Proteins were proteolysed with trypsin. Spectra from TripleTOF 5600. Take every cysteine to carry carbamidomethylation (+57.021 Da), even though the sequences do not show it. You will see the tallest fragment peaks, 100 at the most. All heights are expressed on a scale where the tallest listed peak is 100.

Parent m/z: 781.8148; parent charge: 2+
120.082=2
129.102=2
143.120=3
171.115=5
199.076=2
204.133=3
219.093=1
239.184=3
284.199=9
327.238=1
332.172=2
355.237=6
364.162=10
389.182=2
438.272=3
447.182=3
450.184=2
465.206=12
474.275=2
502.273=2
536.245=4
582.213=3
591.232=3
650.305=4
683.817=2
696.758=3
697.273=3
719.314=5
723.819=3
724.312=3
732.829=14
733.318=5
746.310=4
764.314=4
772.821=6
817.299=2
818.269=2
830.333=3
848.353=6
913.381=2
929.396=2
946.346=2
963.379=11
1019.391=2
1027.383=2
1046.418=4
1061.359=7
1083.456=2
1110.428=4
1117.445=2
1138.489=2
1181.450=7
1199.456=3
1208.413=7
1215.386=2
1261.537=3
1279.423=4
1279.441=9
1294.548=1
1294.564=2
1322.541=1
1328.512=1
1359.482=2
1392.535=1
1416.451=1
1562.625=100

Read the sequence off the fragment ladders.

Taking the precursor at m/z 781.8148 with its charge of 2+, we get a neutral mass of 1561.615 Da.

Stepping through the y ions from the C-terminus, beginning from water plus a proton (19.018):
y2 204.133: +185.115 = a gap consistent with G + K
y3 364.162: +160.029 = C(+57.02)
y4 465.206: +101.044 = T
y5 536.245: +71.039 = A
y6 650.305: +114.060 = N
y7 817.299: +166.994 = S(+79.97)
y8 946.346: +129.047 = E
y9 1061.359: +115.013 = D
y10 1208.413: +147.054 = M(+15.99)
y11 1279.441: +71.028 = A
y12 1392.535: +113.094 = L/I
Step from the last y ion to MH+: 170.09 = a gap consistent with A + V, or G + L/I

b series (read from the N-terminus; start 1.007, a proton):
b2 171.115: +170.108 = a gap consistent with A + V, or G + L/I
b3 284.199: +113.084 = L/I
b4 355.237: +71.038 = A
b5 502.273: +147.036 = M(+15.99)
b 1027.383: +525.110 = an open gap
b 1199.456: +172.073 = a gap consistent with A + T
b 1359.482: +160.026 = C(+57.02)
Going from the last b ion to the whole peptide (MH+ minus water): 185.13 = a gap consistent with G + K

What the steps support is (170.108 Da)LAM[Oxidation]DES[Phospho]NATC(185.115 Da); they leave the rest open. L is written for L/I.

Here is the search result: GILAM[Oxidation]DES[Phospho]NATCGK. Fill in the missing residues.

GI weighs 170.106, for the gap of 170.108.
GK weighs 185.116, for the gap of 185.115.
The peptide's calculated mass is 1561.615 Da.

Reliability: high
Peak identities:
204.133,y2 +GK
364.162,y3 +C
465.206,y4 +T
536.245,y5 +A
650.305,y6 +N
817.299,y7 +S[Phospho]
946.346,y8 +E
1061.359,y9 +D
1208.413,y10 +M[Oxidation]
1279.441,y11 +A
1392.535,y12 +L
696.758,y12(2+)
171.115,b2 +GI
284.199,b3 +L
355.237,b4 +A
502.273,b5 +M[Oxidation]
1027.383,b9
1199.456,b11 +AT
1359.482,b12 +C
129.102,y1-H2O
719.314,y7-H3PO4
848.353,y8-H3PO4
963.379,y9-H3PO4
1110.428,y10-H3PO4
591.232,y11-H3PO4(2+)
1294.548,y12-H3PO4
438.272,b5-CH4SO
929.396,b9-H3PO4
1181.450,b11-H2O
1261.537,b12-H3PO4
143.120,a2
327.238,a4
474.275,a5
732.829,p-H3PO4(2+)
772.821,p-H2O(2+)
1562.625,p